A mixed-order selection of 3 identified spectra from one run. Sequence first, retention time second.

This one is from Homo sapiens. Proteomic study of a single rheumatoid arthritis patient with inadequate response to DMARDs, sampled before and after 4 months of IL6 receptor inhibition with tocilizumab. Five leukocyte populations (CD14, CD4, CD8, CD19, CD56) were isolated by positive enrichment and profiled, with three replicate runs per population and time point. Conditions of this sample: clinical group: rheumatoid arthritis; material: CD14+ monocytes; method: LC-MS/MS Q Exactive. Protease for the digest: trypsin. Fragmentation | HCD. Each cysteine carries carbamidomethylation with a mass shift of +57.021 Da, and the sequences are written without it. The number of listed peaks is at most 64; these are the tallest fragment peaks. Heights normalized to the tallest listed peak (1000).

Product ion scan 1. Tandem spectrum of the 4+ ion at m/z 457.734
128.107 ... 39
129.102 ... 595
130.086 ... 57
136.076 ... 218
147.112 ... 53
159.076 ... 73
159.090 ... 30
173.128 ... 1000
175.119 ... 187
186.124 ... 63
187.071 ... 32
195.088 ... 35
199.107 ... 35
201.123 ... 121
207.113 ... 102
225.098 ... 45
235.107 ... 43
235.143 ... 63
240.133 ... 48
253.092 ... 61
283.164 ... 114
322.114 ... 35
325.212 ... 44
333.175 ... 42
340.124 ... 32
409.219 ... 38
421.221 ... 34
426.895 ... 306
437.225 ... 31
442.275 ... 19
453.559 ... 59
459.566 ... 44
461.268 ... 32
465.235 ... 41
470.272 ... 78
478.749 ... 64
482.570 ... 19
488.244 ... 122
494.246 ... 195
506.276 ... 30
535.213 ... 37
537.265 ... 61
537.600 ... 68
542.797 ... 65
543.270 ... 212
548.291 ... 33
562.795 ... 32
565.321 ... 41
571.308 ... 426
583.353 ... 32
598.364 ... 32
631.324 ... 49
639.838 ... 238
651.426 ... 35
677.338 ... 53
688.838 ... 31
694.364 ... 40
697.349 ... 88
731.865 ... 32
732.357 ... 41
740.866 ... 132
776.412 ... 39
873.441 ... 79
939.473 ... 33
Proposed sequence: SLFSDHGKYVESFRR
Confidence in the match: 99%
Other candidates: n/a
Identified fragments: {"136.08": "imm(Y)", "173.13": "a2", "175.12": "y1", "186.12": "int GK", "195.09": "int HG", "201.12": "b2", "207.11": "int FS-CO", "225.10": "int DH-CO", "235.11": "int FS", "253.09": "int DH", "283.16": "y4^2", "322.11": "int SDH-H2O", "340.12": "int SDH", "426.90": "y10^3", "465.24": "y11^3", "478.75": "y7^2", "494.25": "y12^3", "542.80": "y8^2", "543.27": "y13^3", "548.29": "y4-NH3", "562.80": "y9-NH3^2", "565.32": "y4", "571.31": "y9^2", "631.32": "y10-NH3^2", "639.84": "y10^2", "677.34": "y5-NH3", "688.84": "y11-NH3^2", "694.36": "y5", "697.35": "y11^2", "731.87": "y12-H2O^2", "732.36": "y12-NH3^2", "740.87": "y12^2", "939.47": "y7-NH3"}
Elution time: 34.3 minutes

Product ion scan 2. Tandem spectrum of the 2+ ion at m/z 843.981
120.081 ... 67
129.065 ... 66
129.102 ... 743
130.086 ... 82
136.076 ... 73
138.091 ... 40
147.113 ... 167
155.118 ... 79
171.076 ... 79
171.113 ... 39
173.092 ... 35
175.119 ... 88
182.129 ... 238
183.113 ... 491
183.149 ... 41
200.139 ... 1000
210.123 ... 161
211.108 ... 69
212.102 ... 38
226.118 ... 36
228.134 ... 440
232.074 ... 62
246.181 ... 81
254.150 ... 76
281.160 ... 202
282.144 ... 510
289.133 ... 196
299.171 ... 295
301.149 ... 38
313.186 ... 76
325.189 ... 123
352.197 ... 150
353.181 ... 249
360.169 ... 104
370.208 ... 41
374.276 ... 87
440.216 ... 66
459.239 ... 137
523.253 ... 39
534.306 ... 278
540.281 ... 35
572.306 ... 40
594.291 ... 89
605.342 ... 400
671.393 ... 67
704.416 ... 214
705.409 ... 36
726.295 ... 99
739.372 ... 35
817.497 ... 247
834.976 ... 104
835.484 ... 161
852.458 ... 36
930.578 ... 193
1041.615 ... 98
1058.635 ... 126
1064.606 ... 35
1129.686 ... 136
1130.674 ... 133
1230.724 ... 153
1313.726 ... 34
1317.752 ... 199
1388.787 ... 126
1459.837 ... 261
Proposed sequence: QVAASTAQLLVACKVK
Confidence in the match: 99%
Other candidates: n/a
Identified fragments: {"129.10": "y1-H2O", "130.09": "y1-NH3", "147.11": "y1", "171.11": "int VA", "173.09": "int TA", "200.14": "a2", "210.12": "b2-H2O", "211.11": "b2-NH3", "228.13": "b2", "232.07": "int AC", "246.18": "y2", "281.16": "b3-H2O", "282.14": "b3-NH3", "289.13": "int CK", "299.17": "b3", "301.15": "int TAQ", "313.19": "int AQL", "352.20": "b4-H2O", "353.18": "b4-NH3", "360.17": "int ACK", "370.21": "b4", "374.28": "y3", "440.22": "b5-NH3", "459.24": "int VACK", "534.31": "y4", "540.28": "b6-H2O", "605.34": "y5", "704.42": "y6", "739.37": "b8-H2O", "817.50": "y7", "834.98": "precursor-H2O^2", "835.48": "precursor-H2O^2 M+1", "852.46": "b9-H2O", "930.58": "y8", "1041.62": "y9-NH3", "1058.64": "y9", "1064.61": "b11-H2O", "1230.72": "y11", "1317.75": "y12", "1388.79": "y13", "1459.84": "y14"}
Elution time: 42.0 minutes

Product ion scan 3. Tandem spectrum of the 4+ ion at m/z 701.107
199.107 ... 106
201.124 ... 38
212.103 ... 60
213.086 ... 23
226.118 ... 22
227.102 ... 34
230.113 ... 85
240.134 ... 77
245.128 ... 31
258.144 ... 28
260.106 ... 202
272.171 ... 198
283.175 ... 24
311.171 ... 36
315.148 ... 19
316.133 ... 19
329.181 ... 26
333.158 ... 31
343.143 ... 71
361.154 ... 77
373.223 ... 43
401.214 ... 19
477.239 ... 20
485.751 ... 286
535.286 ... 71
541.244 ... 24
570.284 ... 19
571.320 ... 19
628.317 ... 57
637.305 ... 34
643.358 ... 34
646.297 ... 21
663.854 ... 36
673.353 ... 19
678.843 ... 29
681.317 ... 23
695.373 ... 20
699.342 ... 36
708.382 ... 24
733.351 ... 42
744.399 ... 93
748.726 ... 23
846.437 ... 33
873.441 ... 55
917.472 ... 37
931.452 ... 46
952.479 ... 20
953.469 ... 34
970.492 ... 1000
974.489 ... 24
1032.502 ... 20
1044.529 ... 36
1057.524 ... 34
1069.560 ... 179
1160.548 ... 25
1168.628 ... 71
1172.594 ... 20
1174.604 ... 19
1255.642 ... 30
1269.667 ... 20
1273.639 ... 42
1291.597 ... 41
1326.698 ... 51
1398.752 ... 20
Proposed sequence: MGATPTPFKSTGDIAGTVVPETNKEPR
Confidence in the match: 99%
Other candidates: n/a
Identified fragments: {"199.11": "int TP", "201.12": "int TV", "212.10": "int GAT-H2O", "227.10": "int PE", "230.11": "int GAT", "240.13": "int KE-H2O", "245.13": "int PF", "258.14": "int KE", "260.11": "b3", "272.17": "y2", "329.18": "int AGTV", "333.16": "a4", "343.14": "b4-H2O", "361.15": "b4", "373.22": "int PFK", "401.21": "y3", "477.24": "y8-NH3^2", "485.75": "y8^2", "535.29": "y9^2", "541.24": "b6-H2O", "570.28": "int PETNK", "571.32": "int PTPFK", "643.36": "y5", "646.30": "b13^2", "663.85": "y12^2", "744.40": "y6", "873.44": "y7", "952.48": "y8-H2O", "953.47": "y8-NH3", "970.49": "y8", "1069.56": "y9", "1168.63": "y10", "1269.67": "y11", "1291.60": "b13", "1326.70": "y12"}
Elution time: 49.0 minutes